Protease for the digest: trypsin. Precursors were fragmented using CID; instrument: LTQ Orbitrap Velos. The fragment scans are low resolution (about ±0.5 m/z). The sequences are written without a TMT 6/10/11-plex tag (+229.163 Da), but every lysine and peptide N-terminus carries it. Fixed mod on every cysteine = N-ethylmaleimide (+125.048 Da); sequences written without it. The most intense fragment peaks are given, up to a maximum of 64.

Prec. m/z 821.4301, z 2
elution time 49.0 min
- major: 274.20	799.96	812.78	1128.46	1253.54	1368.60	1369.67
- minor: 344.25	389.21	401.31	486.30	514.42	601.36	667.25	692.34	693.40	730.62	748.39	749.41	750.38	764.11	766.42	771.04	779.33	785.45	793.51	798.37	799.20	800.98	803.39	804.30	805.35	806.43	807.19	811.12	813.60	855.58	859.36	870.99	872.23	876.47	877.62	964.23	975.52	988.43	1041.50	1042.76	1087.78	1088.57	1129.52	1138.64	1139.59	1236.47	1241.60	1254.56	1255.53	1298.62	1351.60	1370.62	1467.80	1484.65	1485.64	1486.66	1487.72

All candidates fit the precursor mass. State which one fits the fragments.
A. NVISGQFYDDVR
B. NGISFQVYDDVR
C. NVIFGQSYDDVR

B, that is, NGISFQVYDDVR.

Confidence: near certain
Interpreted peaks: 274.20 (y(2)) | 389.21 (y(3)) | 667.25 (y(5)) | 766.42 (y(6)) | 1041.50 (y(8)) | 1128.46 (y(9)) | 1241.60 (y(10)) | 1298.62 (y(11)) | 344.25 (b(1)) | 401.31 (b(2)) | 514.42 (b(3)) | 601.36 (b(4)) | 876.47 (b(6)) | 975.52 (b(7)) | 1138.64 (b(8)) | 1253.54 (b(9)) | 1368.60 (b(10)) | 1467.80 (b(11)) | 749.41 (y(6)-NH3) | 859.36 (b(6)-NH3) | 1351.60 (b(10)-NH3) | 877.62 (b(6) isotope) | 1129.52 (y(9) isotope) | 1139.59 (b(8) isotope) | 1254.56 (b(9) isotope) | 1369.67 (b(10) isotope)